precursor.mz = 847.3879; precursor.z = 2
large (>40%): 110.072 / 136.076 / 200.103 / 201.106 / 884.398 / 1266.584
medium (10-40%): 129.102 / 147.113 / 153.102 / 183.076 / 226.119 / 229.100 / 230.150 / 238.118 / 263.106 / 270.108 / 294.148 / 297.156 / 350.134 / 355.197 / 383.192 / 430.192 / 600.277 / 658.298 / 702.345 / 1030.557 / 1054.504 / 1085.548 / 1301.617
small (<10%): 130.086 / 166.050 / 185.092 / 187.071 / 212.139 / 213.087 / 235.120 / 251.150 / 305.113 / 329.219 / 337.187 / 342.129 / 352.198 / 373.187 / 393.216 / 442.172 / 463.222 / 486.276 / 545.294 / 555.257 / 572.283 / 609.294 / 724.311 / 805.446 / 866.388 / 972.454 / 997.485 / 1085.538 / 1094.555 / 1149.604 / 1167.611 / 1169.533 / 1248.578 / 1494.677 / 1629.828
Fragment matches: 129.10 is y1-H2O; 130.09 is y1-NH3; 147.11 is y1; 183.08 is b2-NH3; 200.10 is b2; 270.11 is int. PDG; 297.16 is b3; 342.13 is int. PED; 383.19 is int. PDGL; 430.19 is y4; 658.30 is y6; 866.39 is y8-H2O; 884.40 is y8; 997.49 is y9; 1054.50 is y10; 1169.53 is y11; 1248.58 is y12-H2O; 1266.58 is y12; 1494.68 is y14
ID: AQPMPDGLPEDIED(-18.01)GK
Confidence in the match: 55%
Other possibilities: AQPMPDGLPED(-18.01)IEDGK (25%); AQPMPDGLPEDIE(-18.01)DGK (10%)
Positional isomers that this scan does not fully resolve.
Protein's organism: Spodoptera frugiperda
Neutral mass: 1692.761 Da

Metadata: Species in the dataset: Spodoptera frugiperda and Trichoplusia ni. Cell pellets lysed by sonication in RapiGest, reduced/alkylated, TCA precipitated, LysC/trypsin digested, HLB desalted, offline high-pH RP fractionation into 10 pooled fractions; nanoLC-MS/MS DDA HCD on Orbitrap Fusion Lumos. Sample conditions: strain: Sf21; material: cells; extract: tryptic peptides, high pH reversed-phase prefractionated; method: MaxQuant Andromeda peak list, HCD FTMS. Digestion of the proteins employed trypsin. Charge deconvolution was applied to those fragments whose charge was readable.